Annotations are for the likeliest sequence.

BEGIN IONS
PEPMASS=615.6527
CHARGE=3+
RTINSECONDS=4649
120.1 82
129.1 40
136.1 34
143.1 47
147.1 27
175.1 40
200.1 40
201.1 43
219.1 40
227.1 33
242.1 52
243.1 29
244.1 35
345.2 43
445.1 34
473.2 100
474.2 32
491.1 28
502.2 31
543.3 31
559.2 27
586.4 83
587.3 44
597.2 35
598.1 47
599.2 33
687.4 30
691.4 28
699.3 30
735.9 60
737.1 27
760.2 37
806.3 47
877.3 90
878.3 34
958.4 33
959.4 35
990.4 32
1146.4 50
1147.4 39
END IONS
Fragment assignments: y1 = 175.1 | y3 = 345.2 | y4 = 473.2 | y5 = 586.4 | y6 = 699.3 | y9 2+ = 543.3 | b5 = 597.2 | b6 = 760.2 | b7 2+ = 445.1 | b9 = 1146.4 | imm Y = 136.1 | y4 isotope = 474.2 | b9 isotope = 1147.4
Peptide call: (pyro)-QELENYKEEIIQAVR
Confidence in the match: very strong, 99%
PTMs: cyclisation to pyroglutamate on the N-terminus; Calculated mass: 1843.9316 Da; Matched intensity: 35%; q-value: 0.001; Source protein: WH1 domain-containing protein (A0A913Y6Y7); Species: Exaiptasia diaphana; Neutral mass: 1843.936 Da; Residues the ladder does not order: Q1-N5, A13-V14

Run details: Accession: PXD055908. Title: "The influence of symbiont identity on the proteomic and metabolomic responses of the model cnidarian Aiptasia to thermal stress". Sample organism: Exaiptasia diaphana. Sample conditions: material: host tissue fraction (symbionts removed). The peptides result from digestion with trypsin. Data were collected with HCD fragmentation on Orbitrap Fusion Lumos. The fragment scans are low resolution (about ±0.5 m/z).